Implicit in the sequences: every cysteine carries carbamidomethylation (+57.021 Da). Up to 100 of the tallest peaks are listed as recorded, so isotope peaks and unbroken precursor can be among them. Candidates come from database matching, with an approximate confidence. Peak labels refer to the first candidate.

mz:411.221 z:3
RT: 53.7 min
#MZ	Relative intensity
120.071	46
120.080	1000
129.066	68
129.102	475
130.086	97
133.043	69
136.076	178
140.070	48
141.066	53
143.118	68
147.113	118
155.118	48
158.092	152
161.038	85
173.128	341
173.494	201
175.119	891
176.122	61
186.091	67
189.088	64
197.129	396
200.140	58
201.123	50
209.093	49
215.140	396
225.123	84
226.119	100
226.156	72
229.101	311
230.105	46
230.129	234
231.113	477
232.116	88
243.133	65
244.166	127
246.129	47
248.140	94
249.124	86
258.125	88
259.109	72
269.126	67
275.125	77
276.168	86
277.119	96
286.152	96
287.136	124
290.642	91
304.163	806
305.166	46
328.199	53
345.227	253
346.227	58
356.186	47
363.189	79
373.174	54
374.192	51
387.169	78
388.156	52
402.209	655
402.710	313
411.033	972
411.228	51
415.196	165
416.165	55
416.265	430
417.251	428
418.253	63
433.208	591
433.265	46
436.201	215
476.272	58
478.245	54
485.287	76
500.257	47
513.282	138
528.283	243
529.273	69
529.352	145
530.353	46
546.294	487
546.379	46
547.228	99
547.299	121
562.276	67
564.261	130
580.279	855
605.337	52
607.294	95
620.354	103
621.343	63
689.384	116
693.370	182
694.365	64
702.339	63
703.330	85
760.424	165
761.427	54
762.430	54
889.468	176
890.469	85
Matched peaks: y1+ +R = 175.119 | y3+ +GL = 345.227 | y4+ +A = 416.265 | y5+ +L = 529.352 | y6+ +C = 689.384 | y7+ +A = 760.424 | y8+ +E = 889.468 | b10++ = 529.273 | y1-NH3+ = 158.092 | y3-NH3+ = 328.199 | Imm-C(cam) = 133.043 | y1+ isotope = 176.122 | y3+ isotope = 346.227 | y5+ isotope = 530.353 | y7+ isotope = 761.427 | y7+ 2nd isotope = 762.430 | y8+ isotope = 890.469
Shortlist: {"VDKEACLAGLR": 0.99}
Explained intensity: 17%
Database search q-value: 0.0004
Protein match: Geranylgeranyl transferase type-1 subunit beta (Pggt1b, Q8BUY9)
Residues: 142-152
Species: Mus musculus
Neutral mass: 1230.641 Da
Residues whose order the peaks leave open: V1-K3, G9-L10

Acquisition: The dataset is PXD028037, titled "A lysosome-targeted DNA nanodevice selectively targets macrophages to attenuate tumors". Derived from Mus musculus. The proteins had been digested by trypsin. Instrument used: Orbitrap Fusion Lumos. Fragmentation used: HCD.